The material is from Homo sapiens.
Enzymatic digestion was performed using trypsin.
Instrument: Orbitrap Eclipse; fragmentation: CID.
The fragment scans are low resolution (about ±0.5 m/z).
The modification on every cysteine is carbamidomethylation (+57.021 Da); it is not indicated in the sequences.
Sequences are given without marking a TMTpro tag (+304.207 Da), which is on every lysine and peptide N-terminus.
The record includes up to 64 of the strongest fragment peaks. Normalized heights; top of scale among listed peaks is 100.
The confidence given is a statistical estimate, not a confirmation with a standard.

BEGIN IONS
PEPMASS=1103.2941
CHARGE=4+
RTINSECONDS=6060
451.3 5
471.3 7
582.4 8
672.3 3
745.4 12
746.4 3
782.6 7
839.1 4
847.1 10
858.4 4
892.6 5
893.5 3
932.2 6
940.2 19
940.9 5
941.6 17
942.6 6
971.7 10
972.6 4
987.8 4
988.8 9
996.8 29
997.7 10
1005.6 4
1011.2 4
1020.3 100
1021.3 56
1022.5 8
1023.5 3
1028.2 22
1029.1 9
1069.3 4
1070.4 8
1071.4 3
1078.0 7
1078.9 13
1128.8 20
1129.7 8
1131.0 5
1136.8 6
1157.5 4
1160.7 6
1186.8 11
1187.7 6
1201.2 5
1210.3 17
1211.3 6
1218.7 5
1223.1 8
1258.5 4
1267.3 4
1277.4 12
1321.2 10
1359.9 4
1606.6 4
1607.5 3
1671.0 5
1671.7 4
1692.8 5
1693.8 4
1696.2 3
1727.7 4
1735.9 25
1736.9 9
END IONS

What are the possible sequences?
VLM[Oxidation]VEEPSMNLEWLYGCPPPYHTFEEPVYMK
P(correct): 90%
Alternative assignments: VLMVEEPSM[Oxidation]NLEWLYGCPPPYHTFEEPVYMK - 10%
Too few site-determining ions to place the modification firmly.

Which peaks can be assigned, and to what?
451.3 y(1), 471.3 y(5)²⁺, 582.4 y(2), 745.4 y(3), 746.4 y(3) 13C, 847.1 b(12)²⁺, 892.6 b(5), 893.5 b(5) 13C, 940.2 b(13)²⁺, 941.6 y(5), 942.6 y(5) 13C, 971.7 y(13)²⁺, 996.8 b(14)²⁺, 1020.3 y(14)²⁺, 1078.0 b(15)²⁺, 1128.8 y(16)²⁺, 1186.8 b(17)²⁺, 1201.2 y(17)-H2O²⁺, 1210.3 y(17)²⁺, 1359.9 y(19)²⁺, 1671.0 b(25)²⁺, 1692.8 b(12), 1693.8 b(12) 13C

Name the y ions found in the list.
y1, y2, y3, y5, y13, y14, y16, y17 and y19.

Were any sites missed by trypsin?
No missed sites.

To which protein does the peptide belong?
Cytochrome c oxidase subunit 1 (MT-CO1, P00395), residues 482 to 512.